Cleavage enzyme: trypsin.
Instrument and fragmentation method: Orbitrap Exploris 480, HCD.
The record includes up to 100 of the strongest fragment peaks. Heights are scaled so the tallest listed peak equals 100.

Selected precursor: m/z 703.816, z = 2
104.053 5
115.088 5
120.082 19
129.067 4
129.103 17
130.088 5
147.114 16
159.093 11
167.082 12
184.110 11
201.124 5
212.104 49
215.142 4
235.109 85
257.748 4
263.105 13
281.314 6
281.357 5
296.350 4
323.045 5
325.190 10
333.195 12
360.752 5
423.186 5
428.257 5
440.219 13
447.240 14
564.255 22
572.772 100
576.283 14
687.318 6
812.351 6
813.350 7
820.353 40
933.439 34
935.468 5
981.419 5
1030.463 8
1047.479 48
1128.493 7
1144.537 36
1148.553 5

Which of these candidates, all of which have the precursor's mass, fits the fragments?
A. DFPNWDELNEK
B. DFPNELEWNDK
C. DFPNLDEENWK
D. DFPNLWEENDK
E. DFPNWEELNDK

Answer C: DFPNLDEENWK. Match counts for b and y ions: 6 for A, 6 for B, 10 for C, 7 for D and 6 for E.

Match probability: 99%
Interpreted peaks: F immonium = 120.082, y1-H2O = 129.103, y1-NH3 = 130.088, y1 = 147.114, W immonium = 159.093, int PN-CO = 184.110, int PN = 212.104, a2 = 235.109, b2 = 263.105, int PNL = 325.190, y2 = 333.195, int PNLD = 440.219, y3 = 447.240, y9-NH3++ = 564.255, y9++ = 572.772, y4 = 576.283, y5-H2O = 687.318, b7-H2O = 813.350, y6 = 820.353, y7 = 933.439, y8-NH3 = 1030.463, y8 = 1047.479, y9 = 1144.537